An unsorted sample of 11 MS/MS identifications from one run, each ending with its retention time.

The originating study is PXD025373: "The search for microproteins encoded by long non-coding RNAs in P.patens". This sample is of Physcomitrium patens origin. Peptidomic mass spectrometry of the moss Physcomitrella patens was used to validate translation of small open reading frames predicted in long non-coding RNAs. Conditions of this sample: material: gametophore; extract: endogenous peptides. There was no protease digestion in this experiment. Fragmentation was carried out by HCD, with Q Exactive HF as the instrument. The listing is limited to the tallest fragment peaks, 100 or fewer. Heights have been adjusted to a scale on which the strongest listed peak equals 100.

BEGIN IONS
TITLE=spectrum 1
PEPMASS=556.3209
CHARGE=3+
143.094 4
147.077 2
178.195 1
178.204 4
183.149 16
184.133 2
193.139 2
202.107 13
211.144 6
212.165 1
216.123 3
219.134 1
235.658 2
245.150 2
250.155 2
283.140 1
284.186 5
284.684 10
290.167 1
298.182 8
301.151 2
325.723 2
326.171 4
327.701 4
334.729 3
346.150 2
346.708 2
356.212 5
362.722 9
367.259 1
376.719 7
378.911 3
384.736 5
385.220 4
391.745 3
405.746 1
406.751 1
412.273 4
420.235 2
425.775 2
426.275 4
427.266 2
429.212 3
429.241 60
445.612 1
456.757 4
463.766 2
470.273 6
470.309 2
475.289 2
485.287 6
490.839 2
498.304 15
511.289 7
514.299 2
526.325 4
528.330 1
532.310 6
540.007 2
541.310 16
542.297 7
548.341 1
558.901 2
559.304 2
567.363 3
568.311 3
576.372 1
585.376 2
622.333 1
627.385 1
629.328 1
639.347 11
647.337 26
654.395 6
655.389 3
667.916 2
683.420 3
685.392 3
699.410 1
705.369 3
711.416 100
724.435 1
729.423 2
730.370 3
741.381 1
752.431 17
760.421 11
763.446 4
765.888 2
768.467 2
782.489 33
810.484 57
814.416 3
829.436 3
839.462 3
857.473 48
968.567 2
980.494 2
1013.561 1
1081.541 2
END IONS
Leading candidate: RVVDALGVPIDGKGALS [99%]
Labelled peaks: y2 219.13, y5 475.29, y6 532.31, y7 647.34, y8 760.42, y9 857.47, y9^2 429.24, y11 1013.56, b4 470.27, b5 541.31, b6 654.40, b6^2 327.70, b7 711.42, b7^2 356.21, b8 810.48, b8^2 405.75, y6-H2O 514.30, y7-H2O 629.33, y9-H2O 839.46, y9-H2O^2 420.24, a7 683.42, a8 782.49, int. PI-CO 183.15, int. PI 211.14, int. DGK 301.15, int. PID 326.17, int. PIDGK 511.29, int. PIDGKG 568.31
Probable co-eluting peptide: DLRIPPAYSKTFQGPPHGIQ, 4+, precursor 556.30. Ions: y1 147.08, b3 385.22, b4 498.30, y7 705.37, b7 763.45, y9 980.49, y10 1081.54
Eluted at 48.7 min

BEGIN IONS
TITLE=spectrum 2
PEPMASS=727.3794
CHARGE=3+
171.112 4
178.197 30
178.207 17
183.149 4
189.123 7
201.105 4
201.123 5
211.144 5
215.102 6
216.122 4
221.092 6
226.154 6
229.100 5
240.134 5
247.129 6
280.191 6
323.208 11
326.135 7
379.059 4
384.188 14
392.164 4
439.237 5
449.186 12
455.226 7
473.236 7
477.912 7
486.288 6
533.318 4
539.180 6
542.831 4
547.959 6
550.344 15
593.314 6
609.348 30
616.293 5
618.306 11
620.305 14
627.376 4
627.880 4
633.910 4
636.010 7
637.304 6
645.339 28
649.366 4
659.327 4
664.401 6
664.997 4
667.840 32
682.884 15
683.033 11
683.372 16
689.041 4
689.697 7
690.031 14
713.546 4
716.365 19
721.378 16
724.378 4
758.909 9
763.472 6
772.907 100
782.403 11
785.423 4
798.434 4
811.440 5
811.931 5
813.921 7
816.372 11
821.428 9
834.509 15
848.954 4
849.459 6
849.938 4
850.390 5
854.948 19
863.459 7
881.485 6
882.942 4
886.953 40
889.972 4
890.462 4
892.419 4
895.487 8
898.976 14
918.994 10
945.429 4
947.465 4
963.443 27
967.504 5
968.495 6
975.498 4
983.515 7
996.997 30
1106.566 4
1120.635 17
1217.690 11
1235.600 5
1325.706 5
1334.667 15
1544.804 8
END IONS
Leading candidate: (+42.01)-ATEKSGAEFPPKIVEVAHLD [99%]
Labelled peaks: y2 247.13, y3 384.19, y4 455.23, y7 782.40, y8 895.49, y10 1120.64, y11 1217.69, y11^2 609.35, y12^2 682.88, y15^2 811.44, y16^2 854.95, y17^2 918.99, y18^2 983.52, y19^3 689.70, b2 215.10, b6 616.29, b8 816.37, b9 963.44, b15^2 813.92, b16^2 863.46, b17^2 898.98, b18^2 967.50, y8-H2O^2 439.24, b3-H2O 326.14, b9-H2O 945.43, b17-H2O^2 889.97, b17-NH3^2 890.46, p-H2O^3 721.38, int. PPK 323.21, int. PPKIVE 664.40, y19^3 iso1 690.03
Eluted at 56.0 min

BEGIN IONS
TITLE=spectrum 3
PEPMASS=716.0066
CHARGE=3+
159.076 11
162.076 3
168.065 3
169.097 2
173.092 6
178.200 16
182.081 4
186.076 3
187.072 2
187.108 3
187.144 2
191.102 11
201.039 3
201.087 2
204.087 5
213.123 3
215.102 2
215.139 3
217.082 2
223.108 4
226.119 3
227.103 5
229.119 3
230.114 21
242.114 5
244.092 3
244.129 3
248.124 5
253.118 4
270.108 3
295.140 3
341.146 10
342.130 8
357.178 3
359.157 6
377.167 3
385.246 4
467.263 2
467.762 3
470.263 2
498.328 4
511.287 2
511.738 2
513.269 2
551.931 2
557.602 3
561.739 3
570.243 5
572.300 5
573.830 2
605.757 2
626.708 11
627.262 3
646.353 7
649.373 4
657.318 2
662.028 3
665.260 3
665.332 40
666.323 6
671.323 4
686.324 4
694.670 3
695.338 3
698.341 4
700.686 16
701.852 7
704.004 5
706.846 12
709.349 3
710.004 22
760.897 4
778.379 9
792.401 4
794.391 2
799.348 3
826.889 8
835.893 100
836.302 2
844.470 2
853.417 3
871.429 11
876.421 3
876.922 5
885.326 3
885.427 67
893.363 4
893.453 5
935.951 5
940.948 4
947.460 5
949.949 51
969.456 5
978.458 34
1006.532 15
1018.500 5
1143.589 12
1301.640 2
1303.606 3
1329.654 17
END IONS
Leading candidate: SAFRGSSVTLHGEPEDVEGTA [99%]
Labelled peaks: y2 191.10, y3 248.12, y4 377.17, b2 159.08, b8 792.40, b9 893.45, b10 1006.53, b11 1143.59, b11^2 572.30, b13 1329.65, b13^2 665.33, b15^2 778.38, b16^2 835.89, b17^2 885.43, b18^2 949.95, b19^2 978.46, y2-H2O 173.09, y3-H2O 230.11, y4-H2O 359.16, y8-H2O 799.35, y11-H2O^2 561.74, b6-NH3^2 295.14, b9-NH3 876.42, b16-H2O^2 826.89, b17-NH3^2 876.92, b18-H2O^2 940.95, b19-H2O^2 969.46, p-H2O^3 710.00, int. SV-H2O 169.10, int. GE 187.07, int. SV 187.11, int. TL-CO 187.14, int. DV 215.10, int. TL 215.14, int. EP 227.10, int. VE 229.12, int. PED 342.13, int. PEDVE 570.24, int. PEDVEG 627.26
Eluted at 34.0 min

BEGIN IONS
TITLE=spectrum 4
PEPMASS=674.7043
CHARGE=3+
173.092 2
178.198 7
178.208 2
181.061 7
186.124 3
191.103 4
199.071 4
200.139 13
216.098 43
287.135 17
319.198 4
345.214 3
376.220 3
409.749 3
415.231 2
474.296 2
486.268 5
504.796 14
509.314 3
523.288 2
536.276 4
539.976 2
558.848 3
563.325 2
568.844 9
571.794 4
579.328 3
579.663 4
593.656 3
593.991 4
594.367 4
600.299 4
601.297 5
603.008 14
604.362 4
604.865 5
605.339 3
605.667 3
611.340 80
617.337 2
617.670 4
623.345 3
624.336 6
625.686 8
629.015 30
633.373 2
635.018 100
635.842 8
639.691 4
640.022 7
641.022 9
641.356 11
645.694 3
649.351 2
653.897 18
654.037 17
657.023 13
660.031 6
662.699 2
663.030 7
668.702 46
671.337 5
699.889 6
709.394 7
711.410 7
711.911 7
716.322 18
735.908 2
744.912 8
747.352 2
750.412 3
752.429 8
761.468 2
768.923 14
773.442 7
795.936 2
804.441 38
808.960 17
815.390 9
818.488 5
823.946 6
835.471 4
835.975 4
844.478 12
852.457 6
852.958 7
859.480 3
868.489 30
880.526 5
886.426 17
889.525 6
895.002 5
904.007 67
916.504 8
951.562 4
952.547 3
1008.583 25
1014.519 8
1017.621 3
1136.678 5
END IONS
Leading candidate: SQAKADDVAKGAKKTFGKAT [99%]
Labelled peaks: y2 191.10, y3 319.20, y4 376.22, y5 523.29, y6 624.34, y7 752.43, y8 880.53, y9 951.56, y10 1008.58, y10^2 504.80, y11 1136.68, y11^2 568.84, y12^2 604.36, y13^2 653.90, y14^2 711.41, y15^2 768.92, y16^2 804.44, y17^2 868.49, y17^3 579.33, y18^2 904.01, y18^3 603.01, y19^3 645.69, b2 216.10, b3 287.14, b4 415.23, b5 486.27, b6 601.30, b7 716.32, b8 815.39, b9 886.43, b10 1014.52, b11^2 536.28, b12^2 571.79, b13^2 635.84, b14^2 699.89, b15^2 750.41, b16^2 823.95, b17^2 852.46, b18^2 916.50, y2-H2O 173.09, y16-NH3^2 795.94, y17-H2O^2 859.48, y18-H2O^2 895.00, b2-NH3 199.07, p-H2O^3 668.70, int. KG 186.12, int. AK 200.14, y17^3 iso1 579.66, y12^2 iso1 604.87, y14^2 iso1 711.91, b17^2 iso1 852.96
Eluted at 13.7 min

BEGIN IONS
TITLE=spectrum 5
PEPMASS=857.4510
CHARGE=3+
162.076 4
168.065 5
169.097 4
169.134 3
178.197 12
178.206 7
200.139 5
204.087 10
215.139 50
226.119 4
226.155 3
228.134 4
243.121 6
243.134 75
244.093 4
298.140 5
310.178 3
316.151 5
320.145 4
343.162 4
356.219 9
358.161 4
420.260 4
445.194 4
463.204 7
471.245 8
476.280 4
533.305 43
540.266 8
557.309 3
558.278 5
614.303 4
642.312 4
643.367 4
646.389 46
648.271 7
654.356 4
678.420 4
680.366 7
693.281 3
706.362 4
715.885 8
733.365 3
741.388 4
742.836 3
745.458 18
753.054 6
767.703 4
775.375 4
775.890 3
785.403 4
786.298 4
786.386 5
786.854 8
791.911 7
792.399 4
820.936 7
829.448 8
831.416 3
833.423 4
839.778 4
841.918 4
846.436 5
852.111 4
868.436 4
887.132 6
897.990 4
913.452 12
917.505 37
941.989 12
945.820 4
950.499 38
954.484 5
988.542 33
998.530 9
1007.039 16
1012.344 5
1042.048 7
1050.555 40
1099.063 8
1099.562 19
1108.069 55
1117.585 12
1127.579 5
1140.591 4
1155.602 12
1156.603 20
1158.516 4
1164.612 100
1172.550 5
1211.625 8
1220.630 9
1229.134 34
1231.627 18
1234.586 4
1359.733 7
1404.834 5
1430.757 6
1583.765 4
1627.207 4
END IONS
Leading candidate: IELDSLNQNLAKNEAGDVIGTRIS [99%]
Labelled peaks: y4 476.28, y5 533.31, y6 646.39, y7 745.46, y9 917.51, y10 988.54, y11 1117.59, y12 1231.63, y13 1359.73, y13^2 680.37, y14 1430.76, y14^2 715.89, y16^2 829.45, y18^2 950.50, y19^2 1007.04, y20^2 1050.56, y21^2 1108.07, y22^2 1164.61, y23^2 1229.13, b2 243.13, b3 356.22, b4 471.25, b5 558.28, b7 785.40, b10 1140.59, b11 1211.63, b14^2 791.91, y16-NH3^2 820.94, y18-NH3^2 941.99, y19-NH3^2 998.53, y20-NH3^2 1042.05, y21-H2O^2 1099.06, y22-H2O^2 1155.60, y23-NH3^2 1220.63, b5-H2O 540.27, a2 215.14, int. AK 200.14, int. LN 228.13, int. NE 244.09, int. LDS-H2O 298.14, int. LDS 316.15, int. AGDV 343.16, int. ELD 358.16, int. ELDS 445.19, y21-H2O^2 iso1 1099.56
Eluted at 57.4 min

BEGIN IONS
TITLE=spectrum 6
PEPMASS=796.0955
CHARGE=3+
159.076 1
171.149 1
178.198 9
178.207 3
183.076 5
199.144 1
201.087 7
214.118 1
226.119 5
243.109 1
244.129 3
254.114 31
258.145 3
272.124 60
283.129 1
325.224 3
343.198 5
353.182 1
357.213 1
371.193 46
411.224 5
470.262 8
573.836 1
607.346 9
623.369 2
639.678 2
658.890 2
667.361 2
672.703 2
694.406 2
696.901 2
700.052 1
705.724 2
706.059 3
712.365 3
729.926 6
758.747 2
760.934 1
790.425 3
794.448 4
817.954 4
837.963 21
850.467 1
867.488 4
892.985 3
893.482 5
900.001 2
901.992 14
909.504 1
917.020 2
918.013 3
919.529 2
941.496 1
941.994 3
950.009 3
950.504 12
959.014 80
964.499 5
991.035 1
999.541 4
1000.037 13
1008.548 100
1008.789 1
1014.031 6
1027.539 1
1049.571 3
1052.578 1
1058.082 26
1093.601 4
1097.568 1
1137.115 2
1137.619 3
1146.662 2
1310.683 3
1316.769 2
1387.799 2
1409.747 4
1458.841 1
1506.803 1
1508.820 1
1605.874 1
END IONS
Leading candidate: (+42.01)-ASAVVNQSEAAAVRAPSKPVKTY [99%]
Labelled peaks: y2 283.13, y3 411.22, y5 607.35, y8 919.53, y10 1146.66, y10^2 573.84, y11^2 623.37, y12 1316.77, y12^2 658.89, y13 1387.80, y13^2 694.41, y14 1458.84, y14^2 729.93, y15^2 794.45, y16^2 837.96, y17^2 901.99, y18^2 959.01, y19^2 1008.55, y20^2 1058.08, y20^3 705.72, y21^2 1093.60, y22^2 1137.12, b2 201.09, b3 272.12, b4 371.19, b5 470.26, b7 712.37, b21^2 1052.58, y17-H2O^2 892.99, y17-NH3^2 893.48, y18-H2O^2 950.01, y18-NH3^2 950.50, y19-H2O^2 999.54, y19-NH3^2 1000.04, y20-NH3^2 1049.57, b2-H2O 183.08, b3-H2O 254.11, b4-H2O 353.18, a3 244.13, a4 343.20, p-NH3^3 790.43, int. SA 159.08, int. VV-CO 171.15, int. VV 199.14, int. VN 214.12, int. NQ 243.11, int. SAV 258.15, int. KPV 325.22, int. SAVV 357.21, y20^3 iso1 706.06, y22^2 iso1 1137.62
Eluted at 42.2 min

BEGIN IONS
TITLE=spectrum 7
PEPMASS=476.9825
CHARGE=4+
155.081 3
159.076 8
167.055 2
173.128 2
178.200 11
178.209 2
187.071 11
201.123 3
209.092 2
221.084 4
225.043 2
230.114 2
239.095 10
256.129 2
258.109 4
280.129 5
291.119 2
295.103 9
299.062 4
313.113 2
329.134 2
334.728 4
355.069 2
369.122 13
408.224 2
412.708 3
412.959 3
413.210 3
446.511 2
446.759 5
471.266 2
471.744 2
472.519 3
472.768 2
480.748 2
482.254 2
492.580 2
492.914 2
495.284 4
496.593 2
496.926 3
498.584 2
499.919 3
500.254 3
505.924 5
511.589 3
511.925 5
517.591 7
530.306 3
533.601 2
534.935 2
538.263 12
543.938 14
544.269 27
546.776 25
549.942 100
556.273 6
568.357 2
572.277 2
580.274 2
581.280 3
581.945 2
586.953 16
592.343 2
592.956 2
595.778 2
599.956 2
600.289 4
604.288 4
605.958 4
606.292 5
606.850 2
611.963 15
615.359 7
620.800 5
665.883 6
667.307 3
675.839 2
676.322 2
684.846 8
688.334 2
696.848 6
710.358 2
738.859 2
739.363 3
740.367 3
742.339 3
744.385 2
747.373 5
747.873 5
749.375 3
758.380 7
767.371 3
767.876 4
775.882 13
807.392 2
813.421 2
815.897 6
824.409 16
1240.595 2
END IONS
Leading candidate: AGEPGTGKDERNLGDKFN [99%]
Labelled peaks: y2 280.13, y3 408.22, y5 580.27, y8^2 482.25, y9^2 546.78, y10^2 604.29, y12^2 696.85, y13^2 747.37, y13^3 498.58, y14^2 775.88, y14^3 517.59, y15^2 824.41, y15^3 549.94, y15^4 412.71, y16^3 592.96, y17^3 611.96, b3 258.11, y9-NH3^2 538.26, y10-NH3^2 595.78, y12-NH3^2 688.33, y13-NH3^2 738.86, y14-NH3^2 767.37, y15-NH3^2 815.90, a3 230.11, int. PG 155.08, int. GT 159.08, int. GE 187.07, int. PGT 256.13, int. PGTGKD 556.27, y15^4 iso1 412.96, y15^4 iso2 413.21, y13-NH3^2 iso1 739.36, y13^2 iso1 747.87, y14-NH3^2 iso1 767.88
Eluted at 17.3 min

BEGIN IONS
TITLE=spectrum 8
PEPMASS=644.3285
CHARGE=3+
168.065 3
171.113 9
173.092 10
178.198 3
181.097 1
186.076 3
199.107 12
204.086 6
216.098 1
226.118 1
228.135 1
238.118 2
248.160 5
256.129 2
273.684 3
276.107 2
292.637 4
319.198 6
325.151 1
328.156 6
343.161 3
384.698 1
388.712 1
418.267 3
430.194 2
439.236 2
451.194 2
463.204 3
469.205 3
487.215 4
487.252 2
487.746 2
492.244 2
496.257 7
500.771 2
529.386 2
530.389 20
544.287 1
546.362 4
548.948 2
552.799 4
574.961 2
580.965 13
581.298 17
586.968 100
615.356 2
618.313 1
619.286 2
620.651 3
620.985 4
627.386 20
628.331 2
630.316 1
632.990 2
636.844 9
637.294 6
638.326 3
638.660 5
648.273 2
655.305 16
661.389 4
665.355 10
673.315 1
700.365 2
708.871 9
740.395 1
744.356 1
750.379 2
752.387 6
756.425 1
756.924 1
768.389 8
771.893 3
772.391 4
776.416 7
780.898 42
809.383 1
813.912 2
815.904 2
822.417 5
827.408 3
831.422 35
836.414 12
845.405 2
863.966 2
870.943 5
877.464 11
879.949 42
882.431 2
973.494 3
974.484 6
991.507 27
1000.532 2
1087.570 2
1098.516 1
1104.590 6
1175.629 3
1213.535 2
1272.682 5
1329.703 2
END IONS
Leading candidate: ATPTGSSGPAINTDDKVATK [99%]
Labelled peaks: y2 248.16, y3 319.20, y4 418.27, y5 546.36, y5^2 273.68, y6 661.39, y7 776.42, y7^2 388.71, y8 877.46, y8^2 439.24, y9 991.51, y9^2 496.26, y10 1104.59, y10^2 552.80, y11 1175.63, y12 1272.68, y12^2 636.84, y13 1329.70, y13^2 665.36, y14^2 708.87, y15^2 752.39, y16^2 780.90, y17^2 831.42, y18^2 879.95, y18^3 586.97, y19^3 620.65, b2 173.09, y9-H2O 973.49, y9-NH3 974.48, y9-H2O^2 487.25, y9-NH3^2 487.75, y10-NH3 1087.57, y10-NH3^2 544.29, y12-NH3^2 628.33, y14-NH3^2 700.37, y16-H2O^2 771.89, y16-NH3^2 772.39, y17-H2O^2 822.42, y18-H2O^2 870.94, b10-H2O 809.38, p-H2O^3 638.33, p-NH3^3 638.66, int. VA 171.11, int. TP-H2O 181.10, int. TP 199.11, int. NT 216.10, int. GPA 226.12, int. IN 228.14, int. PTG-H2O 238.12, int. PTG 256.13, int. PTGS 343.16, int. PTGSS 430.19, int. PTGSSG 487.22, y19^3 iso1 620.99
Eluted at 17.3 min

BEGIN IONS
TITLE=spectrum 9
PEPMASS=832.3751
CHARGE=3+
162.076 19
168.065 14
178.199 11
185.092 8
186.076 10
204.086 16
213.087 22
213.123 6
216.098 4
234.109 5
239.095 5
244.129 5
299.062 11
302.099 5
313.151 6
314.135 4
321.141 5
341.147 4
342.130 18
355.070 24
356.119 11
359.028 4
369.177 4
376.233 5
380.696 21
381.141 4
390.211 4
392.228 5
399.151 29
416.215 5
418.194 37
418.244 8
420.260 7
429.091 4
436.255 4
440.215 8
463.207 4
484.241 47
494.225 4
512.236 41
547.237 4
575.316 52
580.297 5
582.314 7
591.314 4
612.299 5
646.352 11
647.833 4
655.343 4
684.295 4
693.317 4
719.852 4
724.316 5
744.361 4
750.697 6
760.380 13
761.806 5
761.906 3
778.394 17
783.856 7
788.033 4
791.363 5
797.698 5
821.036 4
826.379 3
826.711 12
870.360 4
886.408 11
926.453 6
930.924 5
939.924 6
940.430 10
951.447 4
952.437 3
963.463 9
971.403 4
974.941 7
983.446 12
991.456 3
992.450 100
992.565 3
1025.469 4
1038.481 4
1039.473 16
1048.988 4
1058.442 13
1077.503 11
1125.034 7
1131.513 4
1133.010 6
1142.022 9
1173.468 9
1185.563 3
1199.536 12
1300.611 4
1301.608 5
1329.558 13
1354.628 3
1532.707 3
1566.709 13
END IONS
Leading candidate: PDEGIPDQVSKGVDSTADHEPSQS [99%]
Labelled peaks: y2 234.11, y3 321.14, y4 418.19, y5 547.24, y6 684.30, y8 870.36, y9 971.40, y10 1058.44, y11 1173.47, y13 1329.56, y17^2 886.41, y19^2 992.45, y20^2 1048.99, y21^2 1077.50, y22^2 1142.02, y23^2 1199.54, b2 213.09, b3 342.13, b4 399.15, b5 512.24, b7 724.32, b9 951.45, b10 1038.48, b12^2 612.30, b19^2 974.94, b20^2 1039.47, b22^2 1131.51, y2-H2O 216.10, y19-H2O^2 983.45, y22-H2O^2 1133.01, b4-H2O 381.14, b5-H2O 494.23, a2 185.09, a3 314.14, a5 484.24, p-H2O^3 826.38, int. DEG 302.10, int. PSQ 313.15, int. PDQ 341.15, int. PDQV 440.22, int. PDQVSK 655.34
Eluted at 33.7 min

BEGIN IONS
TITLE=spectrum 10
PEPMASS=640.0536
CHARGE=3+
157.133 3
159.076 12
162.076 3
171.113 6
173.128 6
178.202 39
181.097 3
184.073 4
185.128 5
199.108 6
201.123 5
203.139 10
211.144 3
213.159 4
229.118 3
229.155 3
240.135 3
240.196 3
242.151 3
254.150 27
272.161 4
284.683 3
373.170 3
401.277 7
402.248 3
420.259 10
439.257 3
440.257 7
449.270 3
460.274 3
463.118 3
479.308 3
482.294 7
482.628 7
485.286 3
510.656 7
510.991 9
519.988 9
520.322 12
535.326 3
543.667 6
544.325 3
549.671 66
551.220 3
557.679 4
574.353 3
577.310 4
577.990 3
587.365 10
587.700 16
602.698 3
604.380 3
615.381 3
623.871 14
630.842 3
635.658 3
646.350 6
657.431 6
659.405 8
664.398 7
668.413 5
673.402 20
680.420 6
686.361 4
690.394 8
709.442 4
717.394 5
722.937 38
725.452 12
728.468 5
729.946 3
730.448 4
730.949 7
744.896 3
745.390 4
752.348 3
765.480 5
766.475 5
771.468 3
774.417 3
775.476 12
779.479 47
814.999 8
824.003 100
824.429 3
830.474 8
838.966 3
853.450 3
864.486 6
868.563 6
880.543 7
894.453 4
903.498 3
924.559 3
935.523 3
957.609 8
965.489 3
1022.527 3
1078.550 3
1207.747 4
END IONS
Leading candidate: ASLPTIQHLTKAGAKVVLA [99%]
Labelled peaks: y2 203.14, y4 401.28, y7 657.43, y8 728.47, y10 957.61, y10^2 479.31, y12 1207.75, y12^2 604.38, y13^2 668.41, y15^2 775.48, y16^2 824.00, y16^3 549.67, y17^2 880.54, y17^3 587.37, b2 159.08, b3 272.16, y2-H2O 185.13, y13-H2O^2 659.41, y15-H2O^2 766.48, y16-H2O^2 815.00, b3-H2O 254.15, int. PTIQH 577.31, int. PTIQHL 690.39, y17^3 iso1 587.70
Eluted at 50.9 min

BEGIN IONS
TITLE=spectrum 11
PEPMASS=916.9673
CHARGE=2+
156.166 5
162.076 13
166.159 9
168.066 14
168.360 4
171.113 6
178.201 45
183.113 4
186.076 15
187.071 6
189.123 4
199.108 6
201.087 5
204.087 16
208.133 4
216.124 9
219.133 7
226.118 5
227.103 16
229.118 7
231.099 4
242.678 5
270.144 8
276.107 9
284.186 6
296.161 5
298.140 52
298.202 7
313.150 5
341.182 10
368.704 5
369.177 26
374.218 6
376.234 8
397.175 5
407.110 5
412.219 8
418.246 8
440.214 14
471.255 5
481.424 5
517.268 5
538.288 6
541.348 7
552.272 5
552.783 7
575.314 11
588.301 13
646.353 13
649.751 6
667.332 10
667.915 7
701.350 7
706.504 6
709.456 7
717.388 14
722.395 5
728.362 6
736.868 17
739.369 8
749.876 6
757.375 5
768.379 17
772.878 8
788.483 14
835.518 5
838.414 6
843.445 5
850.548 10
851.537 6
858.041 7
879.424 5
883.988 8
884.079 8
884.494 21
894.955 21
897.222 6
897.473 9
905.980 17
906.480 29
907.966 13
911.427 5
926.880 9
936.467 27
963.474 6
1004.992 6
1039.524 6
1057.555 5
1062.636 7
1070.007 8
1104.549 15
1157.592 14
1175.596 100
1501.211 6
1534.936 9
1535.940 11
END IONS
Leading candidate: TPPEIETPAPAAPEAAAVT [99%]
Labelled peaks: y2 219.13, y10 897.47, b2 199.11, b3 296.16, b5 538.29, b6 667.33, b7 768.38, b9 936.47, b12 1175.60, b12-H2O 1157.59, a2 171.11, p-H2O^2 907.97, int. TPA 270.14, int. APE 298.14, int. AAPE 369.18, int. PEAAA 440.21
Eluted at 47.8 min